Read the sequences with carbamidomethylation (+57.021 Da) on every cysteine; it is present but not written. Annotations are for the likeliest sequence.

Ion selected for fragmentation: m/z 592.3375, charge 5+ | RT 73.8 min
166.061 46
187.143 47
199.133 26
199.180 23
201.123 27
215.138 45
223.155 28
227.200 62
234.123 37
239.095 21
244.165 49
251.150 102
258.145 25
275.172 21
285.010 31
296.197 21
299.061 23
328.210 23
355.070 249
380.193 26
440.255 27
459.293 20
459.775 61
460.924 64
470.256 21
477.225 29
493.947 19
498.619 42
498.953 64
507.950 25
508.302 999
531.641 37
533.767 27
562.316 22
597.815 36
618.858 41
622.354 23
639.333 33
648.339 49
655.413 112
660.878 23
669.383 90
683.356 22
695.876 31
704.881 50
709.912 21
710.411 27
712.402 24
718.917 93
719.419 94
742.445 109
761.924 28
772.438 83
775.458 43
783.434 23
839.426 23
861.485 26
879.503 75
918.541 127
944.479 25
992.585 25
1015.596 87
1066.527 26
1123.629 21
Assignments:
223.155	a2+
251.150	b2+
258.145	y2-NH3+
275.172	y2+
328.210	y6++
380.193	b3+
440.255	y8++
459.293	y4+
470.256	b12+++
477.225	b8++
507.950	b13+++
533.767	b9++
562.316	y10++
597.815	b10++
618.858	y11++
639.333	b11-H2O++
648.339	b11++
655.413	y6+
669.383	y12++
695.876	b12-H2O++
704.881	b12++
709.912	y13-H2O++
710.411	y13-NH3++
718.917	y13++
719.419	y13++ M+1
742.445	y7+
775.458	y14++
861.485	b15++
879.503	y8+
992.585	y9+
1066.527	b9+
1123.629	y10+
Plausible peptides:
- IHESDRNTIKTLIVTLMLHSPVALQK 99%
Monoisotopic mass: 2956.6532 Da
Error: -0.7 ppm
Share of listed intensity explained: 36%
Backbone bonds with an ion: 17 of 25
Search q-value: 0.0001
Organism: Drosophila melanogaster
Measured neutral mass: 2956.651 Da
Residues whose order the peaks leave open: I1-H2, S4-T8, P21-V22, A23-L24, Q25-K26

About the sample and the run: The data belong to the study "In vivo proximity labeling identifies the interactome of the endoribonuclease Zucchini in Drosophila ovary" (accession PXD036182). Material from Drosophila melanogaster was analysed. Sample details: material: ovary; genotype: transgenic Zucchini-TurboID; treatment: bait: Zucchini-TurboID; extract: streptavidin-enriched biotinylated peptides. The proteins had been digested by trypsin. Acquisition: HCD on Orbitrap Eclipse.